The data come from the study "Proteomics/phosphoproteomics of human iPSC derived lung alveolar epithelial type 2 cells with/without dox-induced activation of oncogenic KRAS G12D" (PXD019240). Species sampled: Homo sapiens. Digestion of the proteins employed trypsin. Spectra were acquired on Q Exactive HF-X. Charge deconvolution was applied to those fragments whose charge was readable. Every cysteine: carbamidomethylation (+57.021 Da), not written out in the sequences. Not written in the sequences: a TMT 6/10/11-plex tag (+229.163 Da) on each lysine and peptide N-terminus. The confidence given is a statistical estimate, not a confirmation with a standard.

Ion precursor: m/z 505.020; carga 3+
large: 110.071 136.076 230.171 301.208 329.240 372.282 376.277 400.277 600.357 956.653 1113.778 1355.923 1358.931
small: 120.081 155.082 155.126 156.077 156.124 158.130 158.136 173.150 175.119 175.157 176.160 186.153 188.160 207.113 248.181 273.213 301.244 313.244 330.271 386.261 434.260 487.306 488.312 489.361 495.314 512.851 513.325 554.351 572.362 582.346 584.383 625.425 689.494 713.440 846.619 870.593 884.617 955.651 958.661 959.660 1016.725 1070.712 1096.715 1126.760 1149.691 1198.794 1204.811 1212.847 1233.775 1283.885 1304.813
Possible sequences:
1) AVPGLKLK	0.99
Modified residues: only the fixed ones
Chemical formula: C63[13C]12H132N13[15N]3O15
Calculated monoisotopic mass: 1512.0372 Da
Matched intensity: 45%
Cleavages seen: 7 of 7
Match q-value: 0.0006
Protein: Tetratricopeptide repeat protein 39A (TTC39A, Q5SRH9)
Location: 419-426
Protein's organism: Homo sapiens
Explained peaks:
mz,ion
230.171,whole tag
273.213,a1
301.208,b1
372.282,a2
376.277,y1
400.277,b2
489.361,y2
512.851,b6++
554.351,b4
625.425,internal-PGLK
846.619,y3
1016.725,y5
1113.778,y6
1212.847,y7